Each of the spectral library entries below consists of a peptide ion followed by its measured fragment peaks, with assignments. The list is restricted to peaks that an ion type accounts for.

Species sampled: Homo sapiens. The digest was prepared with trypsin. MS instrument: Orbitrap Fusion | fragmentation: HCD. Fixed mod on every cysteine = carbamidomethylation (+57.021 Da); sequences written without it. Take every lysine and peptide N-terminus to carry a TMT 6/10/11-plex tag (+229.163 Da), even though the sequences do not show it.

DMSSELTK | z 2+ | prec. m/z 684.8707
mass=230.170;height=100(tag ion)  mass=345.197;height=47(b1)  mass=376.275;height=52(y1)  mass=448.243;height=8(a2)  mass=476.239;height=23(b2)  mass=477.323;height=24(y2)  mass=535.274;height=7(a3)  mass=563.267;height=14(b3)  mass=590.408;height=25(y3)  mass=650.302;height=8(b4)
mass=675.872;height=35(parent-H2O^2)  mass=719.453;height=12(y4)  mass=751.349;height=11(a5)  mass=779.345;height=42(b5)  mass=806.480;height=15(y5)  mass=892.425;height=28(b6)  mass=893.514;height=30(y6)  mass=975.471;height=8(b7-H2O)  mass=993.474;height=18(b7)  mass=1024.556;height=31(y7)
ID confidence: strong

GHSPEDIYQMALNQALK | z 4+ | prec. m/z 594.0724
mass=101.071;height=6(Imm-Q)  mass=104.053;height=8(Imm-M)  mass=136.076;height=10(Imm-Y)  mass=228.134;height=4(internal-LN)  mass=230.170;height=10(tag ion)  mass=243.108;height=6(internal-NQ)  mass=292.129;height=7(internal-YQ)  mass=314.147;height=3(internal-NQA)  mass=331.143;height=3(internal-QMA)  mass=369.193;height=4(b5^2)
mass=376.275;height=55(y1)  mass=417.701;height=4(b6-H2O^2)  mass=424.250;height=5(b2)  mass=426.706;height=42(b6^2)  mass=483.248;height=40(b7^2)  mass=489.360;height=69(y2)  mass=511.282;height=11(b3)  mass=560.397;height=46(y3)  mass=564.780;height=32(b8^2)  mass=619.803;height=4(b9-H2O^2)
mass=628.809;height=100(b9^2)  mass=671.429;height=6(y4-NH3)  mass=685.815;height=4(b10-NH3^2)  mass=688.455;height=13(y4)  mass=694.330;height=26(b10^2)  mass=721.336;height=2(b11-NH3^2)  mass=729.848;height=19(b11^2)  mass=785.472;height=5(y5-NH3)  mass=802.499;height=13(y5)  mass=852.405;height=14(b6)
mass=898.558;height=3(y6-NH3)  mass=915.582;height=3(y6)  mass=965.490;height=15(b7)  mass=1128.552;height=14(b8)  mass=1256.615;height=4(b9)
ID confidence: very strong

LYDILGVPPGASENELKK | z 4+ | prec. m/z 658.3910
mass=136.076;height=3(Imm-Y)  mass=226.118;height=2(internal-PGA)  mass=230.170;height=10(tag ion)  mass=323.171;height=2(internal-PPGA)  mass=343.254;height=3(b1)  mass=376.276;height=8(y1)  mass=423.813;height=3(y3^2)  mass=506.319;height=2(b2)  mass=510.968;height=29(y10^3)  mass=543.319;height=100(y11^3)
mass=545.356;height=5(y5^2)  mass=609.877;height=2(y6^2)  mass=621.345;height=29(b3)  mass=653.397;height=8(y7^2)  mass=688.911;height=5(y8^2)  mass=717.423;height=20(y9^2)  mass=734.430;height=31(b4)  mass=765.949;height=61(y10^2)  mass=805.970;height=3(y11-NH3^2)  mass=814.476;height=78(y11^2)
mass=847.515;height=11(b5)  mass=904.535;height=71(b6)  mass=975.607;height=8(a7)  mass=1003.604;height=26(b7)
ID confidence: very strong

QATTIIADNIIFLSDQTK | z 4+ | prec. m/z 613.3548
mass=120.081;height=14(Imm-F)  mass=200.139;height=5(internal-NI-CO)  mass=203.066;height=6(internal-SD)  mass=228.134;height=5(internal-NI)  mass=230.077;height=14(internal-DN)  mass=230.170;height=8(tag ion)  mass=233.165;height=18(internal-IF-CO)  mass=261.159;height=16(internal-IF)  mass=294.189;height=7(y3-H2O^2)  mass=300.155;height=5(internal-IAD)
mass=301.114;height=18(internal-ADN)  mass=341.218;height=3(internal-NII)  mass=343.161;height=12(internal-DNI)  mass=358.228;height=6(b1)  mass=374.245;height=4(internal-IIF)  mass=376.275;height=48(y1)  mass=414.198;height=18(internal-IADN)  mass=429.267;height=24(b2)  mass=456.244;height=4(internal-DNII)  mass=477.323;height=60(y2)
mass=512.302;height=5(b3-H2O)  mass=530.313;height=12(b3)  mass=587.371;height=6(y3-H2O)  mass=588.356;height=17(y3-NH3)  mass=605.382;height=26(y3)  mass=631.361;height=79(b4)  mass=702.395;height=5(y4-H2O)  mass=703.385;height=4(y4-NH3)  mass=716.453;height=8(a5)  mass=720.409;height=22(y4)
mass=726.435;height=12(b5-H2O)  mass=744.446;height=100(b5)  mass=789.431;height=15(y5-H2O)  mass=790.421;height=8(y5-NH3)  mass=807.441;height=57(y5)  mass=857.530;height=28(b6)  mass=902.516;height=9(y6-H2O)  mass=920.525;height=20(y6)  mass=928.568;height=9(b7)  mass=1043.592;height=12(b8)
mass=1049.582;height=8(y7-H2O)  mass=1067.593;height=27(y7)  mass=1157.635;height=15(b9)  mass=1162.664;height=4(y8-H2O)  mass=1180.679;height=13(y8)  mass=1270.726;height=4(b10)
ID confidence: very strong

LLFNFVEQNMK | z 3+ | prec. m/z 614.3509
mass=101.070;height=3(Imm-Q)  mass=102.054;height=3(Imm-E)  mass=120.081;height=62(Imm-F)  mass=229.117;height=4(internal-VE)  mass=230.170;height=15(tag ion)  mass=243.109;height=2(internal-QN)  mass=262.118;height=3(internal-FN)  mass=343.254;height=7(b1)  mass=376.275;height=52(y1)  mass=456.337;height=20(b2)
mass=507.315;height=31(y2)  mass=575.411;height=2(a3)  mass=603.406;height=23(b3)  mass=604.331;height=6(y3-NH3)  mass=621.359;height=40(y3)  mass=689.454;height=5(a4)  mass=717.449;height=100(b4)  mass=732.390;height=16(y4-NH3)  mass=749.417;height=22(y4)  mass=836.522;height=19(a5)
mass=860.448;height=7(y5-H2O)  mass=861.435;height=13(y5-NH3)  mass=864.518;height=74(b5)  mass=878.460;height=32(y5)  mass=935.592;height=3(a6)  mass=960.502;height=3(y6-NH3)  mass=963.586;height=18(b6)  mass=977.533;height=4(y6)  mass=1092.631;height=15(b7)
ID confidence: very strong